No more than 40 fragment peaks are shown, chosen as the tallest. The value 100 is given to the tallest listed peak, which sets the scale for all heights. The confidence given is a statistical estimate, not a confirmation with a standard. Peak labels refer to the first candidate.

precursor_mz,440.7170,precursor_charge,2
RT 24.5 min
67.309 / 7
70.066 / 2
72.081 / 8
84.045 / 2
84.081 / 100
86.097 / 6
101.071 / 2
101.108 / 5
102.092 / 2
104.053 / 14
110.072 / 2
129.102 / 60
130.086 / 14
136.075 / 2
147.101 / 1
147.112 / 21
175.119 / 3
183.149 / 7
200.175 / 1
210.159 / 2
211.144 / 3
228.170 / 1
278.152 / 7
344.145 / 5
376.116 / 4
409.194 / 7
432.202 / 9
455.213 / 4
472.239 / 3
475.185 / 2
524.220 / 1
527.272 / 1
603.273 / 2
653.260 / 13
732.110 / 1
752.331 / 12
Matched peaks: y1 +K (147.112); y2 +M (278.152); y3 +M (409.194); y4 +D (524.220); y5 +E (653.260); y6 +V (752.331); b2 +KV (228.170); b4 +ED (472.239); b5 +M (603.273); y1-H2O (129.102); y1-NH3 (130.086); b2-H2O (210.159); b2-NH3 (211.144); b4-NH3 (455.213); a1 (101.108); a2 (200.175); p-NH3++ (432.202); internal VED (344.145); internal EDM (376.116); internal VEDM (475.185); V immonium (72.081); E-H2O immonium (84.045); K-NH3 immonium (84.081); M immonium (104.053)
Ranking:
1) KVEDMMK: 0.99
PTMs: none; Chemical formula: C36H65N9O12S2; Share of listed intensity explained: 89%; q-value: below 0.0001; Source protein: Elongation factor 2 (EEF2, P13639); Species: Homo sapiens; Observed mass: 879.419 Da; Order taken from the database: none

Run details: This one is from Homo sapiens. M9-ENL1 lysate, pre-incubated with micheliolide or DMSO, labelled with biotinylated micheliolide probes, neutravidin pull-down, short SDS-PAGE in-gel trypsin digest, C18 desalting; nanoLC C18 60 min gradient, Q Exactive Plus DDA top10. Sample conditions: strain: M9-ENL1; material: cell lysate; extract: neutravidin pull-down with biotinylated micheliolide probe. The sample was digested using trypsin. Fragmentation by HCD; spectra measured on Q Exactive Plus.